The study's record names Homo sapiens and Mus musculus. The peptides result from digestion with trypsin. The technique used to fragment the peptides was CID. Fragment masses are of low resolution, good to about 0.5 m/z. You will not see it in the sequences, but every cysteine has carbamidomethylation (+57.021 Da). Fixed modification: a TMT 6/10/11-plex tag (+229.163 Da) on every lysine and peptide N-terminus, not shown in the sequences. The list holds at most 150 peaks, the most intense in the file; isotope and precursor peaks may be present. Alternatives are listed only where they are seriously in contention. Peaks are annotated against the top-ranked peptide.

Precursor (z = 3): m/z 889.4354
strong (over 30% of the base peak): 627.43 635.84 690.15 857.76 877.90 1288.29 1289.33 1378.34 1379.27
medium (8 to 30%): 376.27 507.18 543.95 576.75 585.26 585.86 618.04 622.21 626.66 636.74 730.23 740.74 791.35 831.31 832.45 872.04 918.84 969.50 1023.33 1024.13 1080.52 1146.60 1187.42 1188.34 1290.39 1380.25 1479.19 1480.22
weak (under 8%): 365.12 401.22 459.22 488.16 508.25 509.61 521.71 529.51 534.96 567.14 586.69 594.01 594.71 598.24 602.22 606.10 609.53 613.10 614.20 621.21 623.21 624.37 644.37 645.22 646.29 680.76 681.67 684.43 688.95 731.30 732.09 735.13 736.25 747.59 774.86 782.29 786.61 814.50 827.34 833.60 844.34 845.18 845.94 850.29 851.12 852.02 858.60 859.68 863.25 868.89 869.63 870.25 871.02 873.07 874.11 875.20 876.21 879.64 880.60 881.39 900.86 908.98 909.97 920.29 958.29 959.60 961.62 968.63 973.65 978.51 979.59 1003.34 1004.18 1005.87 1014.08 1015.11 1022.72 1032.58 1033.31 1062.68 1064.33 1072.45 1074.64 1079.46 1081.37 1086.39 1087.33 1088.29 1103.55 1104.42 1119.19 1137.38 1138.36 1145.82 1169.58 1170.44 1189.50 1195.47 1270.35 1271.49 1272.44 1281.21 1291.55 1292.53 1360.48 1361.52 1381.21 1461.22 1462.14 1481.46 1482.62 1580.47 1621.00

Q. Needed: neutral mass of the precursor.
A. First m/z − 1.00728, then × 3: 2665.284 Da.

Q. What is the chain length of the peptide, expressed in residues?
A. Number of residues: 20.

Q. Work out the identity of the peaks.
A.
376.27: y1 +K
507.18: y2 +M
622.21: y3 +D
850.29: y5 +DL
978.51: y6 +Q
1378.34: y10
690.15: y10(2+)
740.74: y11(2+) +T
791.35: y12(2+) +T
918.84: y15(2+) +GPT
602.22: b3 +EEN
730.23: b4 +Q
831.31: b5 +T
1086.39: b8 +GPT
1187.42: b9 +T
1288.29: b10 +T
1023.33: b17(2+)
1080.52: b18(2+) +D
870.25: b6-H2O
635.84: b10-H2O(2+)
585.26: b3-NH3 or b9-H2O(2+)
508.25: y2 isotope
623.21: y3 isotope
731.30: b4 isotope
832.45: b5 isotope
851.12: y5 isotope
979.59: y6 isotope
1188.34: b9 isotope
1289.33: b10 isotope
1379.27: y10 isotope

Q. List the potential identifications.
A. EENQTGPTTTPSDTQDLDMK
Probability correct: 0.99

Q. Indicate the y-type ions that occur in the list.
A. y1, y2, y3, y5, y6, y10, y11, y12 and y15.

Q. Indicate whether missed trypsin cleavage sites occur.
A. No site was missed.

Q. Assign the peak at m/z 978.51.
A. Peak m/z 978.51 -> y6: the last 6 residues (QDLDMK), charge 1+.

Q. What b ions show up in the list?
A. b3, b4, b5, b8, b9, b10, b17 and b18.